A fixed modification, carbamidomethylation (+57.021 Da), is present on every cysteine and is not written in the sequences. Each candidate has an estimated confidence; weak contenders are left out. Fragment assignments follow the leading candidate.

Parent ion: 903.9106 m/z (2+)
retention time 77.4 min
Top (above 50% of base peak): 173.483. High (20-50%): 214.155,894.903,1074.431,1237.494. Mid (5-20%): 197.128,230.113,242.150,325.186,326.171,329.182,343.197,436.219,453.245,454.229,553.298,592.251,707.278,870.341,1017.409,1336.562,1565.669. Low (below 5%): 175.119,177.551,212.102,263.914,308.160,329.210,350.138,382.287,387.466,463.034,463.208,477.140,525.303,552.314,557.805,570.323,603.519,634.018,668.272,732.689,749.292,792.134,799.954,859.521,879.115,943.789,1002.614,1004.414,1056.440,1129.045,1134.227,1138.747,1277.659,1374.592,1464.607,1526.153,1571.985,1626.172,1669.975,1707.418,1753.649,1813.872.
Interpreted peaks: 175.119 is y1+, 212.102 is TQ-H2O internal, 214.155 is a2+, 230.113 is TQ internal, 242.150 is b2+, 325.186 is b3-H2O+, 326.171 is b3-NH3+, 329.182 is TQV internal, 343.197 is b3+, 453.245 is b4-H2O+, 454.229 is b4-NH3+, 463.208 is y3+, 552.314 is b5-H2O+, 553.298 is b5-NH3+, 570.323 is b5+, 592.251 is y4+, 707.278 is y5+, 870.341 is y6+, 894.903 is precursor-H2O++, 1017.409 is y7+, 1074.431 is y8+, 1237.494 is y9+, 1336.562 is y10+, 1565.669 is y12+
What it could be:
1. QITQVYGFYDECQR - 99%
Elemental formula: C79H115N21O26S | Monoisotopic mass: 1805.8043 Da | Mass error: +1.3 ppm | Bond coverage: 11 of 13 | Source protein: Serine/threonine-protein phosphatase (CHLRE_06g308350v5, A8IMP0) | Residues: 119-132 | Residues the ladder does not order: Q1-I2, C12-Q13

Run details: The material is from Chlamydomonas reinhardtii. Conditions of this sample: material: soluble secretome of mating gametes; extract: SDS-PAGE gel slice, tryptic digest. Protein digestion was performed with trypsin. Instrument = Orbitrap Fusion; fragmentation = HCD.